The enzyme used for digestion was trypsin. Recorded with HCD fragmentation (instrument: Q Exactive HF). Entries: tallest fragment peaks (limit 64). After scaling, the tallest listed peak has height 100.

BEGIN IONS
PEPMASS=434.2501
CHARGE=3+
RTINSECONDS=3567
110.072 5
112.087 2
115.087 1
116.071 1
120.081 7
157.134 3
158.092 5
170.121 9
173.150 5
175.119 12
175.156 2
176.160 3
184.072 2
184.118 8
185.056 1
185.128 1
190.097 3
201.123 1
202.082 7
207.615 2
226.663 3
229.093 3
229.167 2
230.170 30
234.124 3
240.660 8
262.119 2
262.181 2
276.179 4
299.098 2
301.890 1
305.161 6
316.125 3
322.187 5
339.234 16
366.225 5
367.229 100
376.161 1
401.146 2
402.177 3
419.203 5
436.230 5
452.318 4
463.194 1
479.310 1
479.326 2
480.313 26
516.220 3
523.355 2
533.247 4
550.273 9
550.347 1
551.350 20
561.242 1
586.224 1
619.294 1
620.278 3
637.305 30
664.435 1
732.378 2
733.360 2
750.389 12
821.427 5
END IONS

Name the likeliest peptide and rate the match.
[+229.1629]-HLALSNNFR, very strong, 99%

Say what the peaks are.
110.072 -> immonium H, 112.087 -> immonium R-NH3, 120.081 -> immonium F, 157.134 -> LA-CO internal, 158.092 -> y1-NH3, 175.119 -> y1, 184.072 -> SN-H2O internal, 184.118 -> b1^2, 185.128 -> LA internal, 201.123 -> LS internal, 202.082 -> SN internal, 229.093 -> NN internal, 230.170 -> whole tag, 234.124 -> NF-CO internal, 240.660 -> b2^2, 262.119 -> NF internal, 276.179 -> b3^2, 305.161 -> y2-NH3, 316.125 -> SNN internal, 322.187 -> y2, 339.234 -> a1, 367.229 -> b1, 376.161 -> NNF internal, 419.203 -> y3-NH3, 436.230 -> y3, 452.318 -> a2, 463.194 -> SNNF internal, 480.313 -> b2, 523.355 -> a3, 533.247 -> y4-NH3, 550.273 -> y4, 551.350 -> b3, 619.294 -> y5-H2O, 620.278 -> y5-NH3, 637.305 -> y5, 664.435 -> b4, 732.378 -> y6-H2O, 733.360 -> y6-NH3, 750.389 -> y6, 821.427 -> y7

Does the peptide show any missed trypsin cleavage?
Count: 0.

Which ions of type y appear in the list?
y1, y2, y3, y4, y5, y6 and y7.